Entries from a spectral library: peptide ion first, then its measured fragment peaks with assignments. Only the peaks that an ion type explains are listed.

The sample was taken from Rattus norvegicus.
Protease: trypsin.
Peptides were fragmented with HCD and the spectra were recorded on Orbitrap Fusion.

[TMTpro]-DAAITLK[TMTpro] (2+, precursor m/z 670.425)
BEGIN PEAKS
305.214 (260) (whole tag)
420.241 (692) (b1)
451.319 (848) (y1)
463.283 (92) (a2)
491.278 (438) (b2)
534.320 (132) (a3)
562.315 (1000) (b3)
564.403 (325) (y2)
647.404 (122) (a4)
665.451 (761) (y3)
675.399 (861) (b4)
748.450 (40) (a5)
758.436 (252) (b5-H2O)
776.446 (389) (b5)
778.535 (229) (y4)
849.572 (213) (y5)
861.536 (37) (a6)
871.519 (128) (b6-H2O)
889.531 (138) (b6)
920.609 (229) (y6)
END PEAKS
Certainty: 99%

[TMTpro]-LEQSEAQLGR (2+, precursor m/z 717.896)
BEGIN PEAKS
158.092 (249) (y1-NH3)
175.119 (520) (y1)
215.114 (186) (y2-NH3)
232.140 (191) (y2)
305.214 (301) (whole tag)
328.198 (241) (y3-NH3)
345.224 (219) (y3)
390.303 (343) (a1)
418.298 (554) (b1)
544.319 (1000) (y5)
547.340 (537) (b2)
673.362 (147) (y6)
675.398 (371) (b3)
708.892 (204) (precursor-H2O++)
760.393 (311) (y7)
762.431 (242) (b4)
888.452 (565) (y8)
891.472 (467) (b5)
962.510 (292) (b6)
1017.494 (574) (y9)
1090.568 (281) (b7)
END PEAKS
Certainty: 99%

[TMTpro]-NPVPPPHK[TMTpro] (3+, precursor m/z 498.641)
BEGIN PEAKS
167.118 (28) (int. PP-CO)
195.113 (30) (int. PP)
235.119 (42) (int. PH)
294.693 (220) (y2++)
305.215 (93) (whole tag)
343.220 (175) (y3++)
391.263 (36) (a1)
391.746 (244) (y4++)
419.258 (1000) (b1)
440.272 (49) (y5++)
451.320 (272) (y1)
516.310 (153) (b2)
587.384 (112) (a3)
588.380 (166) (y2)
615.379 (182) (b3)
685.432 (188) (y3)
782.485 (85) (y4)
879.538 (32) (y5)
END PEAKS
Certainty: 99%

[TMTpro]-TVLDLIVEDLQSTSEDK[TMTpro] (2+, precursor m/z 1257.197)
BEGIN PEAKS
305.214 (242) (whole tag)
406.262 (586) (b1)
451.320 (667) (y1)
487.318 (83) (b2-H2O)
505.330 (387) (b2)
566.347 (189) (y2)
590.419 (89) (a3)
618.413 (176) (b3)
695.387 (141) (y3)
733.441 (1000) (b4)
846.526 (377) (b5)
883.469 (161) (y5)
959.608 (239) (b6)
970.498 (208) (y6)
1058.675 (101) (b7)
1059.679 (121) (b7 M+1)
1098.561 (96) (y7)
END PEAKS
Certainty: 99%

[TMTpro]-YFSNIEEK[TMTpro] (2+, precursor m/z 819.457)
BEGIN PEAKS
305.214 (485) (whole tag)
440.282 (518) (a1)
451.319 (261) (y1)
468.277 (1000) (b1)
580.362 (116) (y2)
615.345 (121) (b2)
702.377 (62) (b3)
709.404 (115) (y3)
816.420 (168) (b4)
929.503 (82) (b5)
936.530 (48) (y5)
1023.564 (65) (y6)
1058.547 (74) (b6)
1170.631 (79) (y7)
1187.588 (48) (b7)
END PEAKS
Certainty: 99%